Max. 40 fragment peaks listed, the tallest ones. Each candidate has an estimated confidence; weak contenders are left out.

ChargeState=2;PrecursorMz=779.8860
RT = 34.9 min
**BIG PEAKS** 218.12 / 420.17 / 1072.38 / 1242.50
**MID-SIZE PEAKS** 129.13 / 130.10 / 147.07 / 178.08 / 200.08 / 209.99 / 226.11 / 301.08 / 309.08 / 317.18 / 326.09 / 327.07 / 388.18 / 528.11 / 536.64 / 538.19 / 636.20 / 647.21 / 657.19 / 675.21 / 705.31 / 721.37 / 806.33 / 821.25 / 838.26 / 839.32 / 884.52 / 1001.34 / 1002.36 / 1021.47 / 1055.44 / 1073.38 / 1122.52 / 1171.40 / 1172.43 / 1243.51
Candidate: D[Dehydrated]NPQTHYYAVAVAK (0.75) or DNPQT[Dehydrated]HYYAVAVAK (0.05) or another sequence or form (0.20)
Neutral mass: 1557.757 Da
Fragment assignments for the leading candidate:
y1 +K 147.07
y2 +A 218.12
y3 +V 317.18
y4 +A 388.18
y7 +YAV 721.37
y8 +Y 884.52
y9 +H 1021.47
y10 +T 1122.52
b3 +D[Dehydrated]NP 309.08
b5 +QT 538.19
b6 +H 675.21
b7 +Y 838.26
b8 +Y 1001.34
b9 +A 1072.38
b9(2+) 536.64
b10 +V 1171.40
b11 +A 1242.50
y1-H2O 129.13
y2-H2O 200.08
b6-H2O 657.19
b7-NH3 821.25
b9-NH3 1055.44
a6 647.21
b4-NH3 or b7(2+) 420.17
b7 iso1 839.32
b8 iso1 1002.36
b9 iso1 1073.38
b10 iso1 1172.43
b11 iso1 1243.51

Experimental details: Digestion was done with trypsin. Peptides were fragmented with HCD. Fragments were measured at unit resolution, so match them within 0.5 m/z.